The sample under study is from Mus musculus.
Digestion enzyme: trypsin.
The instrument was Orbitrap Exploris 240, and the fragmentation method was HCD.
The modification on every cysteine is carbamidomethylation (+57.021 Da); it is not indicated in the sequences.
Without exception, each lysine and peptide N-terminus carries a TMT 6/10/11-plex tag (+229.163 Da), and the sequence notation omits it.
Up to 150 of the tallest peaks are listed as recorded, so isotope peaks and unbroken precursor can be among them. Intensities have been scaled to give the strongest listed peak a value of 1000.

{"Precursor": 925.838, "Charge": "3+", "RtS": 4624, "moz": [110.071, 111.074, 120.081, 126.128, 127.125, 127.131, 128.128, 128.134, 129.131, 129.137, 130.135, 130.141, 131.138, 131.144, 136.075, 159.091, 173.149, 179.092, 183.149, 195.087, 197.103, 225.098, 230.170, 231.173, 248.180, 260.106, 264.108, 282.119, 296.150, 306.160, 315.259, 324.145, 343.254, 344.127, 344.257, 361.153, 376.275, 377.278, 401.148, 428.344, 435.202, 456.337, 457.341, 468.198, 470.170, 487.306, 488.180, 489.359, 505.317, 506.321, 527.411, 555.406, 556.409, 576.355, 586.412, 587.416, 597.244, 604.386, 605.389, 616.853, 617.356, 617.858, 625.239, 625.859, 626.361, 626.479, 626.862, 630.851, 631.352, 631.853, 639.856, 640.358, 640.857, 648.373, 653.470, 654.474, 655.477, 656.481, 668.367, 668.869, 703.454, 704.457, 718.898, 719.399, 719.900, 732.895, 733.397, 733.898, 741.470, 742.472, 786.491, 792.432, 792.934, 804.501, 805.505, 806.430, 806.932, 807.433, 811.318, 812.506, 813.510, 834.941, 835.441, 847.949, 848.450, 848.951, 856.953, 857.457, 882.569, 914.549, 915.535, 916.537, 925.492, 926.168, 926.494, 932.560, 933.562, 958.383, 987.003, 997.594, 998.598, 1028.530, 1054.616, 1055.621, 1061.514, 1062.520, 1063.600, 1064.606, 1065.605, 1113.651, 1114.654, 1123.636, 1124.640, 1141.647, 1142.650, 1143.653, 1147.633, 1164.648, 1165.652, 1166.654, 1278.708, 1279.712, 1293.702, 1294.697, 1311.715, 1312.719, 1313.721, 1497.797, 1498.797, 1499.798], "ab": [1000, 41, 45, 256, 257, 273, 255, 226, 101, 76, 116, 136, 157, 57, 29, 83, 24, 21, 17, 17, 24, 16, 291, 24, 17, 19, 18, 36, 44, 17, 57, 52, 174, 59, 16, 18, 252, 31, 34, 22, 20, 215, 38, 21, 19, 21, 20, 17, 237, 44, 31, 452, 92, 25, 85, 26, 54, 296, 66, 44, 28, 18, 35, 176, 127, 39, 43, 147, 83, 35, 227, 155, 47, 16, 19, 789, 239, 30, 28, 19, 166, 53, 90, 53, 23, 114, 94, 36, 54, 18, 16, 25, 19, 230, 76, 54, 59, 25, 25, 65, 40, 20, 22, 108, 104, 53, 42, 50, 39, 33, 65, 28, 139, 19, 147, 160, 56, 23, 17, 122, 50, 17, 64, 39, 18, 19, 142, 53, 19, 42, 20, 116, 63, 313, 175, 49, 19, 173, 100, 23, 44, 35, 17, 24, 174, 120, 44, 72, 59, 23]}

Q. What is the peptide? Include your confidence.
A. LLVVPMDGSHWFTMQTVVEK [very high]

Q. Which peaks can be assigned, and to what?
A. imm H 110.07 | imm H iso1 111.07 | imm F 120.08 | tag reporter 126.13 | tag reporter 127.13 | tag reporter 127.13 | tag reporter 128.13 | tag reporter 128.13 | tag reporter 129.13 | tag reporter 129.14 | tag reporter 130.14 | tag reporter 130.14 | tag reporter 131.14 | tag reporter 131.14 | imm W 159.09 | internal-SH-CO 197.10 | internal-SH 225.10 | cleaved tag 230.17 | cleaved tag iso1 231.17 | internal-MQ 260.11 | internal-GSH-H2O 264.11 | internal-GSH 282.12 | internal-HW-CO 296.15 | a1 315.26 | internal-HW 324.15 | b1 343.25 | internal-PMD 344.13 | b1 iso1 344.26 | internal-TMQ 361.15 | y1 376.28 | y1 iso1 377.28 | internal-PMDG 401.15 | a2 428.34 | internal-WFT 435.20 | b2 456.34 | b2 iso1 457.34 | internal-GSHW 468.20 | y2-H2O 487.31 | internal-PMDGS 488.18 | y2 505.32 | y2 iso1 506.32 | a3 527.41 | b3 555.41 | b3 iso1 556.41 | y3 604.39 | y3 iso1 605.39 | internal-PMDGSH 625.24 | a4 626.48 | b10-H2O²⁺ 630.85 | b10-H2O²⁺ iso1 631.35 | b10-H2O²⁺ iso2 631.85 | b10²⁺ 639.86 | b10²⁺ iso1 640.36 | b10²⁺ iso2 640.86 | b4 654.47 | b4 iso1 655.48 | b4 iso2 656.48 | y4 703.45 | y4 iso1 704.46 | b11²⁺ 732.90 | b11²⁺ iso1 733.40 | b11²⁺ iso2 733.90 | y5-H2O 786.49 | y5 804.50 | y5 iso1 805.51 | b12²⁺ 806.43 | b12²⁺ iso1 806.93 | b12²⁺ iso2 807.43 | b13-H2O²⁺ 847.95 | b13-H2O²⁺ iso1 848.45 | b13-H2O²⁺ iso2 848.95 | b13²⁺ 856.95 | b13²⁺ iso1 857.46 | b6 882.57 | y6-H2O 914.55 | y6-NH3 915.54 | y6-NH3 iso1 916.54 | y6 932.56 | y6 iso1 933.56 | b7 997.59 | b7 iso1 998.60 | b8 1054.62 | b8 iso1 1055.62 | y16²⁺ 1061.51 | y7 1063.60 | y7 iso1 1064.61 | y7 iso2 1065.61 | a9 1113.65 | a9 iso1 1114.65 | b9-H2O 1123.64 | b9-H2O iso1 1124.64 | b9 1141.65 | b9 iso1 1142.65 | b9 iso2 1143.65 | y8 1164.65 | y8 iso1 1165.65 | y8 iso2 1166.65 | b10 1278.71 | b10 iso1 1279.71 | y9-H2O 1293.70 | y9-NH3 1294.70 | y9 1311.72 | y9 iso1 1312.72 | y9 iso2 1313.72 | y10 1497.80 | y10 iso1 1498.80 | y10 iso2 1499.80